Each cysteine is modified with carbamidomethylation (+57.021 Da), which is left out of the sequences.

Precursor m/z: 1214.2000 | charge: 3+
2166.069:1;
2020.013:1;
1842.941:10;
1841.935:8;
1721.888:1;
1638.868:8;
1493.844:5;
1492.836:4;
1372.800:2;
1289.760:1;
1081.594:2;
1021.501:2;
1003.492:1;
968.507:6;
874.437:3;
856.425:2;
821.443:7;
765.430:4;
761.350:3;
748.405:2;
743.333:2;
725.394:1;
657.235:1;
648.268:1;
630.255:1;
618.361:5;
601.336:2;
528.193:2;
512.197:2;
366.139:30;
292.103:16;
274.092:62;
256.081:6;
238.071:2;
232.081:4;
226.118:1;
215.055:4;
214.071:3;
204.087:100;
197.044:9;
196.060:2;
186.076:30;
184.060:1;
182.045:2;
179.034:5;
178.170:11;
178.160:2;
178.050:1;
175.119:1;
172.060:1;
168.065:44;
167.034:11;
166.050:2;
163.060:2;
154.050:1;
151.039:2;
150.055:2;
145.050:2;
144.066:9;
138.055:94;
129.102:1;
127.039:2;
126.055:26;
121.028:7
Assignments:
| m/z | ion |
|---|---|
| 618.361 | y5 |
| 765.430 | y6 |
| 648.268 | b6 |
| 761.350 | b7 |
| 874.437 | b8 |
| 1021.501 | b9 |
| 129.102 | y1-H2O |
| 601.336 | y5-NH3 |
| 748.405 | y6-NH3 |
| 630.255 | b6-H2O |
| 743.333 | b7-H2O |
| 856.425 | b8-H2O |
| 1003.492 | b9-H2O |
| 138.055 | HexNAc fragment oxonium |
| 144.066 | HexNAc fragment oxonium |
| 168.065 | HexNAc-2H2O oxonium |
| 186.076 | HexNAc-H2O oxonium |
| 204.087 | HexNAc oxonium |
| 274.092 | NeuAc-H2O oxonium |
| 292.103 | NeuAc oxonium |
| 366.139 | HexHexNAc oxonium |
| 528.193 | Hex2HexNAc oxonium |
| 657.235 | HexHexNAcNeuAc oxonium |
| 1638.868 | Y0 |
| 1841.935 | Y1 |
| 1842.941 | Y1 iso1 |
Best match: MTQESALIFPFLNK plus an N-glycan near 2002 Da; its composition is open
Confidence: good
Neutral mass: 3639.578 Da

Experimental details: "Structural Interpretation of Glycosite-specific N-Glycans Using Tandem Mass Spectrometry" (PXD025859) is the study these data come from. Conditions of this sample: organism: Mus musculus; material: brain; treatment: untreated; extract: C18 desalting, MAX then HILIC glycopeptide enrichment. Proteolytic enzyme: trypsin. Instrument: Orbitrap Fusion Lumos; fragmentation: HCD.